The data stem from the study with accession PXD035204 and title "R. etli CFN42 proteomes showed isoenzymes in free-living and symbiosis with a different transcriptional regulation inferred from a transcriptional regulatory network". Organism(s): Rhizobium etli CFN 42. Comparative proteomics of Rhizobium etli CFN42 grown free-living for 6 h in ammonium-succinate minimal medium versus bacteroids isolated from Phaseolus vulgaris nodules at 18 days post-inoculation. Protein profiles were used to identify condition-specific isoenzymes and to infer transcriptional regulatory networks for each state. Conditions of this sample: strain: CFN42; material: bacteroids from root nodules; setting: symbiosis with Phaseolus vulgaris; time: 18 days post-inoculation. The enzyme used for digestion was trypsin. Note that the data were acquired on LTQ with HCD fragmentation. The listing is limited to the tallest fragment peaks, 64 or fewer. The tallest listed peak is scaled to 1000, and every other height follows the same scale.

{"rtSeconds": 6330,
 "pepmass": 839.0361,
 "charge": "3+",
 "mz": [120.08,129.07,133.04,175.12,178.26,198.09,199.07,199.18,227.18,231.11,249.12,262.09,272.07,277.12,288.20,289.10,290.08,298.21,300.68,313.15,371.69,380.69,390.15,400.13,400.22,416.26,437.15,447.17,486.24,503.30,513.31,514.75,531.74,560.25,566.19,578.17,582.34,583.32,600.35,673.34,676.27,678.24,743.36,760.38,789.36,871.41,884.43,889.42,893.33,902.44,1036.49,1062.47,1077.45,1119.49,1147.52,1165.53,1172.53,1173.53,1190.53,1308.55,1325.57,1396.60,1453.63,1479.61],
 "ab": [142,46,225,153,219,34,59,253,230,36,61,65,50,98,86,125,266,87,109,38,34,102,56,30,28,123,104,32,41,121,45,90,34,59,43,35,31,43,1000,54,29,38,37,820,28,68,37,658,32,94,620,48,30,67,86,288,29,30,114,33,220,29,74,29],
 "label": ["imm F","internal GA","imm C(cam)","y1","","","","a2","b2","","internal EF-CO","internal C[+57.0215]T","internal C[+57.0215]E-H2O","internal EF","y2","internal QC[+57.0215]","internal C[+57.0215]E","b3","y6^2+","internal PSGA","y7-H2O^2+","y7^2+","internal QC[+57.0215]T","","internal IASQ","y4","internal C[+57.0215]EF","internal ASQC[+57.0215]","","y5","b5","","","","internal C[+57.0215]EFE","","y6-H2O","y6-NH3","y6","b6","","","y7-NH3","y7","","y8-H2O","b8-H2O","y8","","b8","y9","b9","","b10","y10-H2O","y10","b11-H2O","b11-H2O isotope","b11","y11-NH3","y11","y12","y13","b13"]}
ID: IIASQC[+57.0215]TQC[+57.0215]GAC[+57.0215]EFEC[+57.0215]PSGAIR
Estimated confidence: confident, 99%
Modified residues: carbamidomethylation on C6, carbamidomethylation on C9, carbamidomethylation on C12 and carbamidomethylation on C16 | Chemical formula: C101H163N31O36S4 | Matched intensity: 90% | Bonds covered: 17 of 21 | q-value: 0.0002 | From protein: Ferredoxin-like protein in nif region (RHE_PD00230, Q8KLB9) | Protein positions: 5-26 | Protein's organism: Rhizobium etli